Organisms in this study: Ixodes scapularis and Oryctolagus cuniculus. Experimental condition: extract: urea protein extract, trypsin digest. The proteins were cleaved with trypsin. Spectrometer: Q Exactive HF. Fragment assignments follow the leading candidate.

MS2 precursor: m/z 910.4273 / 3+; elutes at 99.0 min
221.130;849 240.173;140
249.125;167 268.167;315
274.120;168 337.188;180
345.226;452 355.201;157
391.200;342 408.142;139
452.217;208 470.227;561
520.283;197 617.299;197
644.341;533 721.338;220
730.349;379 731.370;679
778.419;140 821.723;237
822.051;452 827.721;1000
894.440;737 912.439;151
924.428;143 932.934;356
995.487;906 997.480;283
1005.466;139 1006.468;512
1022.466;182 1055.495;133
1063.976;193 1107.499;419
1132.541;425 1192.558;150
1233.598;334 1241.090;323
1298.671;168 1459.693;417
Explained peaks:
  221.130 a_2
  249.125 b_2
  268.167 int. PGL
  345.226 y_3
  355.201 int. PGLS
  470.227 int. PGLSD
  617.299 y_11(2+)
  644.341 y_6
  721.338 y_13-H2O(2+)
  730.349 y_13(2+)
  731.370 y_7
  827.721 y_23(3+)
  894.440 y_8
  924.428 y_17-NH3(2+)
  932.934 y_17(2+)
  995.487 y_9
  1006.468 y_18(2+)
  1063.976 y_19(2+)
  1107.499 y_20(2+)
  1132.541 y_10
  1192.558 y_22(2+)
  1233.598 y_11
  1241.090 y_23(2+)
  1459.693 y_13
Peptide candidates:
1) TFPGLSDFGSFNPETHTYSPSDVAR | very strong, 99%
PTMs: none | Molecular formula: C122H173N31O41 | Calculated mass: 2728.2405 Da | Bond coverage: 14 of 24 | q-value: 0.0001 | Protein match: Beta-hexosaminidase (A0A4D5RK41) | Protein positions: 244-268 | Measured neutral mass: 2728.260 Da | Stretches of unproven order: T1-F2, G4-L5, G9-N12, P13-E14, P20-D22, V23-R25